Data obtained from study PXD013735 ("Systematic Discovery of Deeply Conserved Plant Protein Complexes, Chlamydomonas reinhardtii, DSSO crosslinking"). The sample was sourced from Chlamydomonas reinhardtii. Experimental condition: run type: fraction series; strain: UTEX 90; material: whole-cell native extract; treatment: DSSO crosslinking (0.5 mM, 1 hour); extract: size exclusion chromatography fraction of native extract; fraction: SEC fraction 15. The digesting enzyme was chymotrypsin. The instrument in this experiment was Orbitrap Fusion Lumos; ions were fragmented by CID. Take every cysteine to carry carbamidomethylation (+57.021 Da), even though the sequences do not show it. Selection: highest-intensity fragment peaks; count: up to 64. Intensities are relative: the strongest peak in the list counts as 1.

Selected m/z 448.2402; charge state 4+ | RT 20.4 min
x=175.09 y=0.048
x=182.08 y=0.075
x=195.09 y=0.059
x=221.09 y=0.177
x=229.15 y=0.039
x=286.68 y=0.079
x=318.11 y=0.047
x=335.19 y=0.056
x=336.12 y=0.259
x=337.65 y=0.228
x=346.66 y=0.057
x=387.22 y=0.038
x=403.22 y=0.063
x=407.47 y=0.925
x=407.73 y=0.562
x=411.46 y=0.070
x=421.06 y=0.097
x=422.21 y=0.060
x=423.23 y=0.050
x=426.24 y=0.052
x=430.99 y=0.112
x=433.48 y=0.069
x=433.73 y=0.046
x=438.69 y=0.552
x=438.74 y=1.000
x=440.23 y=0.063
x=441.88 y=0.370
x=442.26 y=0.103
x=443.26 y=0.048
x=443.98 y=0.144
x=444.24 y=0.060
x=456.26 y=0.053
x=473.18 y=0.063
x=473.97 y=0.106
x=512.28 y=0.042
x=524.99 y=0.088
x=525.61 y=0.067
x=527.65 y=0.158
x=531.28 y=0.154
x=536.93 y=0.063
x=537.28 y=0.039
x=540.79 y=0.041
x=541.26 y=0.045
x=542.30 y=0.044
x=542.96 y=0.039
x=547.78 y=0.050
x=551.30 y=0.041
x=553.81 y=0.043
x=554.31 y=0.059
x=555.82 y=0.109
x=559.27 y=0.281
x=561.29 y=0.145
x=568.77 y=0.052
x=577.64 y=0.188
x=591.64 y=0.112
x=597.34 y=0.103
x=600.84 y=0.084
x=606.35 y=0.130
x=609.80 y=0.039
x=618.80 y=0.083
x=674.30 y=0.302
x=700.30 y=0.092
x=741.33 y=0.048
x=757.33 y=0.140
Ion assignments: y_1 = 182.08, y_2-H2O = 221.09, b_5++ = 335.19, b_10+++ = 423.23, y_7++ = 440.23, prec-NH3++++ = 443.98, prec-NH3++++ iso1 = 444.24, b_7++ = 456.26, y_9++ = 561.29, y_10-H2O++ = 609.80, y_10++ = 618.80
Candidate peptides: {"RLQRDLERAERQGY": "90%"}
PTMs: none
Monoisotopic mass: 1788.9343 Da
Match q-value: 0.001
Protein's organism: Chlamydomonas reinhardtii
Residues the ladder does not order: R1-R4, L6-E7, R8-E10, R11-G13